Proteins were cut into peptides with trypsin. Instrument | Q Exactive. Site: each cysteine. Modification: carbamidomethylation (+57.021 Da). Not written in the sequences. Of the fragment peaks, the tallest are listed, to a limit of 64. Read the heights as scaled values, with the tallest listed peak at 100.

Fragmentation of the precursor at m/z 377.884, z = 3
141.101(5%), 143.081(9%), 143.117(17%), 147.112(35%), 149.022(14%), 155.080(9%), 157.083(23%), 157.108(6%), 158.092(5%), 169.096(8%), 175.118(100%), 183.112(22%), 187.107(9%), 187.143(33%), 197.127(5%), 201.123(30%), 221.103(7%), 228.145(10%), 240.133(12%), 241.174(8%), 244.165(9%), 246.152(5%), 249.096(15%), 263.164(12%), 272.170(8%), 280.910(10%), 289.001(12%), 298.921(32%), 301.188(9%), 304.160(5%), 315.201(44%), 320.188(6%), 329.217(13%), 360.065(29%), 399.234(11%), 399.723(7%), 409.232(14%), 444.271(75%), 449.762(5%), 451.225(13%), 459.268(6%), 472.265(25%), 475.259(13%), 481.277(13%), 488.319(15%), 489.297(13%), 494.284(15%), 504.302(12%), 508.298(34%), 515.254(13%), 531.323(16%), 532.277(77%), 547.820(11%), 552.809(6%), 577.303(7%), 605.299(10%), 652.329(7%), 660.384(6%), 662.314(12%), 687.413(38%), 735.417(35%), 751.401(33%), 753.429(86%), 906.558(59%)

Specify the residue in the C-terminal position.
Arginine, R.

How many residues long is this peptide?
Number of residues: 11.

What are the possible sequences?
RAPFKGSAAAR
Reliability: 0.99

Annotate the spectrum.
y1-H2O: 157.108
y1-NH3: 158.092
y1: 175.118
b2: 228.145
y2: 246.152
b6-H2O^2+: 320.188
b8-NH3^2+: 399.723
a4: 444.271
b4: 472.265
y5: 475.259
y6-NH3: 515.254
y6: 532.277
y7: 660.384

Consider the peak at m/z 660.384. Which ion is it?
m/z 660.384 is assigned as y7, that is, the last 7 residues (KGSAAAR), charge 1+.